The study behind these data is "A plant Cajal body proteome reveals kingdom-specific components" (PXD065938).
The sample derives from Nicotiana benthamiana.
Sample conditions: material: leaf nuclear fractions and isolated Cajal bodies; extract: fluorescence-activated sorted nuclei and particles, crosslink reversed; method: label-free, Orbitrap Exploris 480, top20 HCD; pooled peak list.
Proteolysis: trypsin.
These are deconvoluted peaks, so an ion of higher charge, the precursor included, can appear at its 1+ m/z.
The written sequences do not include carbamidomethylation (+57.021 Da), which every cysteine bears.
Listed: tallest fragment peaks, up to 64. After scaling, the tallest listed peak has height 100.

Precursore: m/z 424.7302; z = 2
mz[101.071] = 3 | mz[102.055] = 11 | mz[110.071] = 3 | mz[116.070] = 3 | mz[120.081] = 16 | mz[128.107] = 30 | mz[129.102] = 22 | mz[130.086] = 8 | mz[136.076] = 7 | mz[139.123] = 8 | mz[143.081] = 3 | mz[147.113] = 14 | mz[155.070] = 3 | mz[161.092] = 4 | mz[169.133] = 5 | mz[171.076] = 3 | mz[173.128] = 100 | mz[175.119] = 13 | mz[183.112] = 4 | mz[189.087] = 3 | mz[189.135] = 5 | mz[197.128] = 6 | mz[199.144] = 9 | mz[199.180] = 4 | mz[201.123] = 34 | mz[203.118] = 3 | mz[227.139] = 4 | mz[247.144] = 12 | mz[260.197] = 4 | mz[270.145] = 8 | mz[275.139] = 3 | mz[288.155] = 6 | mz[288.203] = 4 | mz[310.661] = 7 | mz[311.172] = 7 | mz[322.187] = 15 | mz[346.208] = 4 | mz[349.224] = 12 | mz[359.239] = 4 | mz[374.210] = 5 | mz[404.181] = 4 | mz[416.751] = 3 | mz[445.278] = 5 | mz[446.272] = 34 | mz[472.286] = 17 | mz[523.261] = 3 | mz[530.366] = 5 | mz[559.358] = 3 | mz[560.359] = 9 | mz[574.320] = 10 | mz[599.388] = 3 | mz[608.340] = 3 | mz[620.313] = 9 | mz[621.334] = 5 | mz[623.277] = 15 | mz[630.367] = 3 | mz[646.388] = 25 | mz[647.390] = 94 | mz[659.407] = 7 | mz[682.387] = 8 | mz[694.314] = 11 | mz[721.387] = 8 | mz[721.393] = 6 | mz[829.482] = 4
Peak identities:
147.11 y_1 +K
346.21 y_3 +AQ
445.28 y_4 +V
574.32 y_5 +E
721.39 y_6 +F
275.14 b_2 +(+26)-TF
404.18 b_3 +E
129.10 y_1-H2O
130.09 y_1-NH3
247.14 a_2
101.07 imm. Q
102.06 imm. E
120.08 imm. F
Candidate peptides:
1. (+26)-TFEVAQK (40%)
2. something unlisted (60%)
Neutral mass: 847.446 Da